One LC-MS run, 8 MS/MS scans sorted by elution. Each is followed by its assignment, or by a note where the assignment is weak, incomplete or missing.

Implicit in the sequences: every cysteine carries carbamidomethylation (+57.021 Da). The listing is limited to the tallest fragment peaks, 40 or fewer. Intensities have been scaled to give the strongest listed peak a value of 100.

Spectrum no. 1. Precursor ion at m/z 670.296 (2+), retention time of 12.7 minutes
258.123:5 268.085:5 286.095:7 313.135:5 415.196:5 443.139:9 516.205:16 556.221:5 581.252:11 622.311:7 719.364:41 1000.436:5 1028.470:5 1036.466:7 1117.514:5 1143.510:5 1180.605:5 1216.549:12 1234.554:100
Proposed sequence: unassigned

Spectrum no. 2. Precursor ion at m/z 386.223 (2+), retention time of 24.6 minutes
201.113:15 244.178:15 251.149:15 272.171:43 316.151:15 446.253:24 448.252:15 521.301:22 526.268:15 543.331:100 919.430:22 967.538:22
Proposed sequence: DLSIAPR - possible, 55%; alternatively anything else - possible, 45%
Ions assigned:
- 272.171: y2
- 316.151: b3
- 543.331: y5

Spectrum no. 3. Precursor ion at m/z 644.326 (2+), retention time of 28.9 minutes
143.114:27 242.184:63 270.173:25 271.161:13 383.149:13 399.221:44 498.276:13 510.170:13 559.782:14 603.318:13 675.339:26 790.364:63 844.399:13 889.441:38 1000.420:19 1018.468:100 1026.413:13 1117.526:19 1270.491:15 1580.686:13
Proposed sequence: no peptide assigned

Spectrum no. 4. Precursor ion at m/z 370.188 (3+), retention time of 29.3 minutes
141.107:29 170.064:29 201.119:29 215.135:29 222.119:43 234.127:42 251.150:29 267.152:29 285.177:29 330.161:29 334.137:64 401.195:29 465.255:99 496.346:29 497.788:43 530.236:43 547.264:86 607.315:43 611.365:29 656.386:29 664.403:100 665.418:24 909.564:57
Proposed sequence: none found

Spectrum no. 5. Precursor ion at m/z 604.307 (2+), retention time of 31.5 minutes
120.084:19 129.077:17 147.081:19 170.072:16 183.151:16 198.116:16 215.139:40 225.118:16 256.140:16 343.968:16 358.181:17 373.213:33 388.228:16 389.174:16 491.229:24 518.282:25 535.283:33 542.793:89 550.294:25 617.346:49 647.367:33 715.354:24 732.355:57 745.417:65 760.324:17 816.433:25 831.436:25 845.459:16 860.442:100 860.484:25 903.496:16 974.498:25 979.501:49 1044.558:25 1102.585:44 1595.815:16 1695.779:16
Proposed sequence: no peptide assigned

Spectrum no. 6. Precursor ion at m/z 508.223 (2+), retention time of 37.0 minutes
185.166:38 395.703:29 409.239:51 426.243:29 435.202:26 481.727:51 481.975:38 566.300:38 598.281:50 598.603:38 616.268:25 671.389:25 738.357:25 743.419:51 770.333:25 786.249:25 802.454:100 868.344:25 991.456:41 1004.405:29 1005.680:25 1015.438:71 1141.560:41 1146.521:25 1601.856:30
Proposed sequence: unassigned

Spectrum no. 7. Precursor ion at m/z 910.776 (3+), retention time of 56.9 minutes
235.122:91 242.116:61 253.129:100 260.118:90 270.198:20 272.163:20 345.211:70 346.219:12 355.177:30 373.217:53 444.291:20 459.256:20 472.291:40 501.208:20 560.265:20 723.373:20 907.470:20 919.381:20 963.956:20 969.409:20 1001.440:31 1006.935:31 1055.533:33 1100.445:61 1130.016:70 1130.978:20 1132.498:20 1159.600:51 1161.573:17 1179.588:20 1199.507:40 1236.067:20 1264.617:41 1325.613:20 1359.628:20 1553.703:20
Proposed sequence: no confident match

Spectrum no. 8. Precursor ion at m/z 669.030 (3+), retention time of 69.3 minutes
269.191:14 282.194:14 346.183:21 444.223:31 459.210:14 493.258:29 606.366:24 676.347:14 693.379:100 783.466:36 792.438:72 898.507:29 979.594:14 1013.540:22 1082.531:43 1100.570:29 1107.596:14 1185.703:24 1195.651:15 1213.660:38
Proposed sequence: unidentified

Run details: The sample was obtained from Mus musculus. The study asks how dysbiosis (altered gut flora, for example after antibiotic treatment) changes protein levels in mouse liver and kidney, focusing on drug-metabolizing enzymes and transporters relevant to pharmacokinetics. The sample: material: kidney. The protease here was trypsin. The data come from TripleTOF 5600.